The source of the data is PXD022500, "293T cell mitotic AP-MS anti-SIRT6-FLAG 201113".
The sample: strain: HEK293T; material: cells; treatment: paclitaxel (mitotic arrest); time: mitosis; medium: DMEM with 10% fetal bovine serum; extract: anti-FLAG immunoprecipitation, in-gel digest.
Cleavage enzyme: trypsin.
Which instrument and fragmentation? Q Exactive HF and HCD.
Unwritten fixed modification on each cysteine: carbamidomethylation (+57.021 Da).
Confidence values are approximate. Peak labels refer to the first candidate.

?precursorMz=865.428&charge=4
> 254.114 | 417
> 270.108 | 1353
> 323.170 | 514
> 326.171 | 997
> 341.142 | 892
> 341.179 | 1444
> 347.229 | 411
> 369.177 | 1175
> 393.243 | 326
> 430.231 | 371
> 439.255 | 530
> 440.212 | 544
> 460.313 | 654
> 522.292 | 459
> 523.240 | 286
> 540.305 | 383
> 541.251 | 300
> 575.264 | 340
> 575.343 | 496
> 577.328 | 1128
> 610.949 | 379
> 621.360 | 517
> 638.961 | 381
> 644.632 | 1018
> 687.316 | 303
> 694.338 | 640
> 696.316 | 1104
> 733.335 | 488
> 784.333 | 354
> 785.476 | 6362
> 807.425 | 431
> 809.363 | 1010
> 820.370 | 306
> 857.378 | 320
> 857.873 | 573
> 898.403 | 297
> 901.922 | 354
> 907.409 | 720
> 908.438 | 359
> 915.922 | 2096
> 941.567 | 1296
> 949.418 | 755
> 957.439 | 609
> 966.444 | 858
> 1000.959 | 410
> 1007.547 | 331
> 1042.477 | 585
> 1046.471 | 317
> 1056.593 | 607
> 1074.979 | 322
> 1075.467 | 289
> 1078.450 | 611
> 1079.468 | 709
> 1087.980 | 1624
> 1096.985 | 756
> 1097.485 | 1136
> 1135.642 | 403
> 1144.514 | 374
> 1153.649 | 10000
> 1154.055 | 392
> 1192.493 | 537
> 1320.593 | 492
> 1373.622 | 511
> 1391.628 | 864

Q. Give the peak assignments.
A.
347.229: y3 +TVK
460.313: y4 +I
575.343: y5 +D
785.476: y7 +PI
393.243: y7++
941.567: y9 +GV
1056.593: y10 +D
1153.649: y11 +P
577.328: y11++
575.264: b5
733.335: b7 +GT
820.370: b8 +S
949.418: b9 +E
1078.450: b10 +E
1192.493: b11 +N
1320.593: b12 +K
1391.628: b13 +A
696.316: b13++
809.363: b15++ +PE
915.922: b17++ +NV
610.949: b17+++
966.444: b18++ +T
644.632: b18+++
1096.985: b20++ +CT
1135.642: y11-H2O
1373.622: b13-H2O
687.316: b13-H2O++
857.378: b16-H2O++
857.873: b16-NH3++
907.409: b17-NH3++
957.439: b18-H2O++
1087.980: b20-H2O++
1144.514: b21-H2O++
270.108: int(PDG)
326.171: int(IPD)
369.177: int(PDGV)
439.255: int(PIDI)
440.212: int(PENV)
540.305: int(PIDIT)
1097.485: b20++ 13C

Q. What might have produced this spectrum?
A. KTSEEGTSEENKAPENVTCTIPDGVPIDITVK
Assignment confidence: 0.99

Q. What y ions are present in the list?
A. y3, y4, y5, y7, y9, y10 and y11.

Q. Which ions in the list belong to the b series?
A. b5, b7, b8, b9, b10, b11, b12, b13, b15, b17, b18 and b20.

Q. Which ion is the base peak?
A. m/z: 1153.649 | Ion: y11 | Description: the last 11 residues (PDGVPIDITVK), charge 1+

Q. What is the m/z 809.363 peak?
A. The ion at m/z 809.363 is b15++, corresponding to the first 15 residues (KTSEEGTSEENKAPE), charge 2+.